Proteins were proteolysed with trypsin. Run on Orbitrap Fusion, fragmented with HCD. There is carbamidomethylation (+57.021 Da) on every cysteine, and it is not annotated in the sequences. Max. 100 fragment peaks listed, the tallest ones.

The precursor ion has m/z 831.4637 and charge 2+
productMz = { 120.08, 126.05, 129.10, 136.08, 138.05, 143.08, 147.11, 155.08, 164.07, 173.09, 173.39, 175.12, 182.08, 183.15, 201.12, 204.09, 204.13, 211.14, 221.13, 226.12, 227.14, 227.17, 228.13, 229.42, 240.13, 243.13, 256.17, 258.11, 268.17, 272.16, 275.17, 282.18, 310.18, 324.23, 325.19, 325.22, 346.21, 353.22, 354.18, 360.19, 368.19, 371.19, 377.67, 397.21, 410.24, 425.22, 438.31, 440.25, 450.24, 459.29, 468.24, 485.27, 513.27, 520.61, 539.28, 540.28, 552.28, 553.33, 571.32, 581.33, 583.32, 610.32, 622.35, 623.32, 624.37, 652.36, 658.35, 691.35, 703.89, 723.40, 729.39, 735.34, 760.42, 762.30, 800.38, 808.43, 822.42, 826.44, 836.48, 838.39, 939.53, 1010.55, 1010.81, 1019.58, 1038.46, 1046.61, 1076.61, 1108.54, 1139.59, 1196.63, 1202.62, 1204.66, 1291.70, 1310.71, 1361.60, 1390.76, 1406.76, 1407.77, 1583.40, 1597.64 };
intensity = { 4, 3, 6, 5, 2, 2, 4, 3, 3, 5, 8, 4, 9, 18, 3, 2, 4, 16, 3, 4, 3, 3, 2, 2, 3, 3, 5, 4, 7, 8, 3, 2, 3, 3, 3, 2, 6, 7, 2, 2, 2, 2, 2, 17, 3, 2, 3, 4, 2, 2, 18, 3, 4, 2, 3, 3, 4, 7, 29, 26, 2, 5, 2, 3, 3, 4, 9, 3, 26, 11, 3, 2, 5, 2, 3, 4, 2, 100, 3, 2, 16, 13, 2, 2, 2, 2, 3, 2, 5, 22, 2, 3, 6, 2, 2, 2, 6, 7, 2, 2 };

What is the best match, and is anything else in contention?
AALPIGEALPASPGAAAGK [confident]

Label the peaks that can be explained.
* 129.10 = y1-H2O
* 143.08 = b2
* 147.11 = y1
* 155.08 = internal-PG
* 183.15 = internal-LP-CO
* 204.13 = y2
* 211.14 = internal-LP
* 226.12 = internal-PGA
* 256.17 = b3
* 258.11 = internal-GEA
* 268.17 = internal-PIG
* 275.17 = y3
* 282.18 = internal-ALP
* 324.23 = internal-LPI
* 325.22 = a4
* 346.21 = y4
* 353.22 = b4
* 368.19 = internal-PGAAA
* 371.19 = internal-IGEA
* 397.21 = internal-PIGE
* 468.24 = internal-PIGEA
* 571.32 = y7
* 581.33 = internal-PIGEAL
* 624.37 = a7
* 652.36 = b7
* 658.35 = y8
* 703.89 = y16²⁺
* 723.40 = b8
* 729.39 = y9
* 760.42 = y17²⁺
* 808.43 = y10-H2O
* 826.44 = y10
* 836.48 = b9
* 939.53 = y11
* 1010.55 = y12
* 1139.59 = y13
* 1196.63 = y14
* 1291.70 = y15-H2O
* 1406.76 = y16
* 1407.77 = y16 M+1

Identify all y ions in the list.
y1, y2, y3, y4, y7, y8, y9, y10, y11, y12, y13, y14, y16 and y17.